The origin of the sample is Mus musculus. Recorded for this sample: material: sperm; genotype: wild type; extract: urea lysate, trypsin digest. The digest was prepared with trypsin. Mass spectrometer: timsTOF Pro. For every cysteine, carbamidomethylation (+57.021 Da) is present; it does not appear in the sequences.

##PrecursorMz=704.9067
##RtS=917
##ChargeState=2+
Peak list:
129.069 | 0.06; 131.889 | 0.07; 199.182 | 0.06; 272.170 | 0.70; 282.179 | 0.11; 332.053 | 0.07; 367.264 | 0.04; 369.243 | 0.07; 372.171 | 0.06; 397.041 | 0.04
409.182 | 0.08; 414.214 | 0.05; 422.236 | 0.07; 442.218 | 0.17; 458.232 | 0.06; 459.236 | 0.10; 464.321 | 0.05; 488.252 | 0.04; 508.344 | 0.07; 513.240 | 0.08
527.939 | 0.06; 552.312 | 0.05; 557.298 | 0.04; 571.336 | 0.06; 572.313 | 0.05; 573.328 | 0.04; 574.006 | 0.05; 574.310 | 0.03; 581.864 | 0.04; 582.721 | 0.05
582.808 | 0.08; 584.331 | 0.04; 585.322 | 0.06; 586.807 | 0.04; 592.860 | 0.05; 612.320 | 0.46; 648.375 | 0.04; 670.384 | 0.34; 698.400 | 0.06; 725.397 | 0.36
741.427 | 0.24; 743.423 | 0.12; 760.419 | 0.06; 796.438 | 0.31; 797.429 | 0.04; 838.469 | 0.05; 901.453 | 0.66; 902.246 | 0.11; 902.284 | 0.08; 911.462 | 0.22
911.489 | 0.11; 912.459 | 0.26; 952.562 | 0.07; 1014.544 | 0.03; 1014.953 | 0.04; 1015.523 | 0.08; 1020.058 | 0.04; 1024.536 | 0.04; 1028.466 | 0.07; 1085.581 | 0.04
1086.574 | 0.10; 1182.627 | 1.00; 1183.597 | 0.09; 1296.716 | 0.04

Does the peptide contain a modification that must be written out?
No, none to report.

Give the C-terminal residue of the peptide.
R, arginine.

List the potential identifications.
LLPALCAVLADPR - high, 90%

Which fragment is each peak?
1182.63 y11, 272.17 y2, 901.45 y8, 670.38 y6, 741.43 y7, 442.22 y8-H2O²⁺, 282.18 int. LPA, 582.81 y11-H2O²⁺, 508.34 b5, 199.18 a2, 458.23 y4, 838.47 b8, 1085.58 y10, 1014.54 y9

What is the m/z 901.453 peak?
The peak at m/z 901.453 belongs to y8, i.e. the last 8 residues (CAVLADPR), charge 1+.

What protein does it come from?
Integrator complex assembly factor BRAT1 (Brat1, Q8C3R1), residues 8 to 20.

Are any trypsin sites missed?
It has none.